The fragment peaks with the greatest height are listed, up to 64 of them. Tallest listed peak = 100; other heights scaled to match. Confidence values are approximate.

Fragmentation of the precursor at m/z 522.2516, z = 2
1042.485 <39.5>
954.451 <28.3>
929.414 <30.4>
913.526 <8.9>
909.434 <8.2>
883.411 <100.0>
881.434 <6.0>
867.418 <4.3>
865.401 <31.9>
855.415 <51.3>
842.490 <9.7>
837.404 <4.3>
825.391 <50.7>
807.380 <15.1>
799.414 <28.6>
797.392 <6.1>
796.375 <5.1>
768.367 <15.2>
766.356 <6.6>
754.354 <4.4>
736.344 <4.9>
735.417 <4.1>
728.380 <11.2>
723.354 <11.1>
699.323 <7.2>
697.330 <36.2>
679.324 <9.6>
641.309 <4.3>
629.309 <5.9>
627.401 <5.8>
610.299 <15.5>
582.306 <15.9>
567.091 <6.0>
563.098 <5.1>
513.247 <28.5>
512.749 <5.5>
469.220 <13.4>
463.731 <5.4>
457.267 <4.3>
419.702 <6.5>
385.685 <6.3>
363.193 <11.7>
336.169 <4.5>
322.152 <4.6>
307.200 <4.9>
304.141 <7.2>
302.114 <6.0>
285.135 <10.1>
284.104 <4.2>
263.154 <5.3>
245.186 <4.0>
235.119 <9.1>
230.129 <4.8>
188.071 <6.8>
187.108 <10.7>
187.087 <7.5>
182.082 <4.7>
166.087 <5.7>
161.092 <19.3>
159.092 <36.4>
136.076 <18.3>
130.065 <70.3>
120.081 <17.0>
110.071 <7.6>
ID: SPHFLDWAA (0.99)
Elemental formula: C50H66N12O13
Matched intensity: 45%
Backbone bonds with an ion: 6 of 8
Protein match: Translocon-associated protein subunit beta (SSR2, P43308)
Protein's organism: Homo sapiens
Order not fixed by the main ion series: S1-H3
Marked peaks:
ion	m/z
H immonium	110.07
F immonium	120.08
W immonium	159.09
y2	161.09
b3-H2O	304.14
b3	322.15
b4	469.22
precursor-H2O(2+)	513.25
b5	582.31
int PHFLD	610.30
b6-H2O	679.32
b6	697.33
int PHFLDW	796.38
a7	855.42
b7-H2O	865.40
b7	883.41
b8	954.45

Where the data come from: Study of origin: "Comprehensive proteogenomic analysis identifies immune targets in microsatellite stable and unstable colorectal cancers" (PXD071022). This sample is of Homo sapiens origin. The sample: material: primary tumor tissue (colon); clinical group: colorectal adenocarcinoma; extract: HLA class I peptides (W6/32 immunoprecipitation). Protease digestion: not performed. Measured on Orbitrap Ascend.